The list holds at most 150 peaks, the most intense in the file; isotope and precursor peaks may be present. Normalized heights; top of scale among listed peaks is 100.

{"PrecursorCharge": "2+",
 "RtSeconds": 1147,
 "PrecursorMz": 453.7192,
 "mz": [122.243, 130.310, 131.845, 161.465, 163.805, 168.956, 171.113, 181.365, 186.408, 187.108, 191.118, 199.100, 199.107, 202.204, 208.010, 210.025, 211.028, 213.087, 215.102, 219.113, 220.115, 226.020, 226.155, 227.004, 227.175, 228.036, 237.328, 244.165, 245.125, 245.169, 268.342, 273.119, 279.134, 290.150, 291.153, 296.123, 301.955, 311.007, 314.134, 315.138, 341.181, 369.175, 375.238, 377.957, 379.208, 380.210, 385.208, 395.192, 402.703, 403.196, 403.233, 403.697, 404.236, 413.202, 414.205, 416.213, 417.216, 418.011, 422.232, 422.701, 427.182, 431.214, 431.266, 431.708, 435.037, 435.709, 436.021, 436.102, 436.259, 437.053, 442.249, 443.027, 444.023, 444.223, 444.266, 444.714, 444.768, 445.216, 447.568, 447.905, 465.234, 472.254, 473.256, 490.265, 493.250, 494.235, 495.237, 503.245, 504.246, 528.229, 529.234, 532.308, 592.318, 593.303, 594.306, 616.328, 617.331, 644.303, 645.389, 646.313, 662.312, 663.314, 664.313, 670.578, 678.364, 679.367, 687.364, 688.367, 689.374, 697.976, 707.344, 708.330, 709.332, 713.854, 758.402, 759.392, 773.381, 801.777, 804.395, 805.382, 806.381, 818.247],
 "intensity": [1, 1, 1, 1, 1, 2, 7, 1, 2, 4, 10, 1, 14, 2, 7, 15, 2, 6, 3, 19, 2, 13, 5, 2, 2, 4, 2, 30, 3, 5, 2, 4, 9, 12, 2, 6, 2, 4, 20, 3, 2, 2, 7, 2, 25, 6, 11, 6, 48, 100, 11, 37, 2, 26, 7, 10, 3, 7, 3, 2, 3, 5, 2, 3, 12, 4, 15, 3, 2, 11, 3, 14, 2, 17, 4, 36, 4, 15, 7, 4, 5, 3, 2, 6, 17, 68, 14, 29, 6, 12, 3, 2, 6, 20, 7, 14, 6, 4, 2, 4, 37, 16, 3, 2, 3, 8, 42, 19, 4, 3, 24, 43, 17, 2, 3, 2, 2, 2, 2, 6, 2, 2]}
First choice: TPDVN[+0.9840]GFR (98%)
Formula: C39H59N11O14; Theoretical neutral mass: 905.4243 Da; Explained intensity: 43%; Bonds covered: 5 of 7; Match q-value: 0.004; Source protein: Oxygen-dependent choline dehydrogenase (betA, P60336); Residues: 179-186; Organism: Staphylococcus aureus; Precursor neutral mass: 905.424 Da; Order not fixed by the main ion series: G6-R8
Ions assigned: y3 = 379.208, y4 = 494.235, y5 = 593.303, y6 = 708.330, y7 = 805.382, y7 2+ = 403.196, b2 = 199.107, b3 = 314.134, b4 = 413.202, b5 = 528.229, b3-H2O = 296.123, b4-H2O = 395.192, a2 = 171.113, a4 = 385.208, parent-H2O 2+ = 444.714, internal-PDVN[+0.9840] = 427.182, b3 M+1 = 315.138, y3 M+1 = 380.210, y7 2+ M+1 = 403.697, b4 M+1 = 414.205, parent-H2O 2+ M+1 = 445.216, y4 M+1 = 495.237, b5 M+1 = 529.234, y5 M+1 = 594.306, y6 M+1 = 709.332, y7 M+1 = 806.381

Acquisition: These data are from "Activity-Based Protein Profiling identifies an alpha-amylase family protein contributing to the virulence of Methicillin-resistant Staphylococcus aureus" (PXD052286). The sample originates from Staphylococcus aureus. Activity-based protein profiling was used to find active retaining glycosidases in methicillin-resistant Staphylococcus aureus as possible drug targets. Live USA300 JE2 cells were labelled with a cocktail of three biotinylated glycosidase probes or with DMSO vehicle, in three biological replicates, and the probe-bound proteins were enriched on streptavidin and identified by LC-MS/MS. Candidate enzymes were then tested by CRISPRi silencing for growth, biofilm formation and virulence. Experimental condition: strain: USA300 JE2; material: cells; medium: tryptic soy agar with 100 mM MgCl2; time: 24 h growth; extract: streptavidin enrichment of probe-labelled proteins. The protein sample was treated with trypsin for digestion. Acquisition details: instrument LTQ Orbitrap, fragmentation CID.